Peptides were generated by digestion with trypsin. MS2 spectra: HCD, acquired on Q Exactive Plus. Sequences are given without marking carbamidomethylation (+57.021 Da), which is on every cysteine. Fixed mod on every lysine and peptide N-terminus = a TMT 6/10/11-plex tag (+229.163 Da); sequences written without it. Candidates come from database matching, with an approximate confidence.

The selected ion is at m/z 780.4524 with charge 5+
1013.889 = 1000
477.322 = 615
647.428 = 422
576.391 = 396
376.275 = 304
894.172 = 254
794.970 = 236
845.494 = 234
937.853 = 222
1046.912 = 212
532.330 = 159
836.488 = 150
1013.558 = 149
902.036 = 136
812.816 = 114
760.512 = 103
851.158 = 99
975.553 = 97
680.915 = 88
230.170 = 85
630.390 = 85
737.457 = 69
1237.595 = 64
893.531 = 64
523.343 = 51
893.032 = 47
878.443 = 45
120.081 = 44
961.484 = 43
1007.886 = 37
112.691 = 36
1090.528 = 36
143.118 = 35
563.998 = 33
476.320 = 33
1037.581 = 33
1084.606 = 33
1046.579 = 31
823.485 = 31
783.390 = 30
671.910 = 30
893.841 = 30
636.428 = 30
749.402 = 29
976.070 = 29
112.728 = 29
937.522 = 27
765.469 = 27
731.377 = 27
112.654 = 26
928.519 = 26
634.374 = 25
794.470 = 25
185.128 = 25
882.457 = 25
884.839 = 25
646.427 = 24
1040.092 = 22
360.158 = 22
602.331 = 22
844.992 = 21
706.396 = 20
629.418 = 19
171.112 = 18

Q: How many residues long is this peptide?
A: 26 residues in total.

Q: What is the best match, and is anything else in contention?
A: SLFEKPVTIDTIFEKDEMIDVIAVTK [99%]

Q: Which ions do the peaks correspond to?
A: 376.28 y1, 477.32 y2, 576.39 y3, 647.43 y4, 760.51 y5, 706.40 b4, 532.33 b5 2+, 630.39 b7 2+, 680.92 b8 2+, 737.46 b9 2+, 794.97 b10 2+, 845.49 b11 2+, 902.04 b12 2+, 1040.09 b14 2+, 812.82 b15 3+, 851.16 b16 3+, 894.17 b17 3+, 937.85 b18 3+, 1013.89 b20 3+, 1046.91 b21 3+, 1084.61 b22 3+, 629.42 y4-H2O, 671.91 b8-H2O 2+, 836.49 b11-H2O 2+, 893.03 b12-H2O 2+, 893.53 b12-NH3 2+, 143.12 int. AV-CO, 171.11 int. AV, 185.13 int. IA, 360.16 int. MID, 602.33 int. EKD, 634.37 int. FEK, 731.38 int. EKDE, 749.40 int. FEKD, 120.08 imm. F, 230.17 whole tag